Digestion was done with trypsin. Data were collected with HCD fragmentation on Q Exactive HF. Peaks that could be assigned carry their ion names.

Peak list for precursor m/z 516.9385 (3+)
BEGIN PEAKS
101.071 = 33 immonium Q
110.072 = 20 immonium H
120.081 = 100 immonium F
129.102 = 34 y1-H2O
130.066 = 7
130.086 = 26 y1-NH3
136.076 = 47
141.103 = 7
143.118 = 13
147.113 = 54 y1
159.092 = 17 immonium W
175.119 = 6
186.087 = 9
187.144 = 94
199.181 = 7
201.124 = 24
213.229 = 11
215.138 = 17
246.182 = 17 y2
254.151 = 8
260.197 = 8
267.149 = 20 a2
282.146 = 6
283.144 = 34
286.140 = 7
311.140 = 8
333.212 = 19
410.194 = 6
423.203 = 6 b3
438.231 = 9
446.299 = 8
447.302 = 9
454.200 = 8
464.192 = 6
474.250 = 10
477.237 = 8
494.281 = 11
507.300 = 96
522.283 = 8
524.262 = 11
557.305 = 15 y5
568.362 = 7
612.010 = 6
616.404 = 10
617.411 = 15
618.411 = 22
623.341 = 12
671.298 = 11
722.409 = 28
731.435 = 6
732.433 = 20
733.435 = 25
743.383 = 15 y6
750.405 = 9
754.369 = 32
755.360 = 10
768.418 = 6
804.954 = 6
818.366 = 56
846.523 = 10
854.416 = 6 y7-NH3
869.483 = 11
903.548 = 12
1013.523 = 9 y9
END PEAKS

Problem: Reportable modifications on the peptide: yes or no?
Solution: No, there is none to report.

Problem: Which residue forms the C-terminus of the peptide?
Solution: K (lysine).

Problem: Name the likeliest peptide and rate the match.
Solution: {"FFQLAAQWSSHVK": 0.99}

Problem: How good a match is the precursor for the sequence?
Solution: The theoretical value, m/z 516.9368, yields a relative error of +3.3 ppm.

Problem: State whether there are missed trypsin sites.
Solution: Count: 0.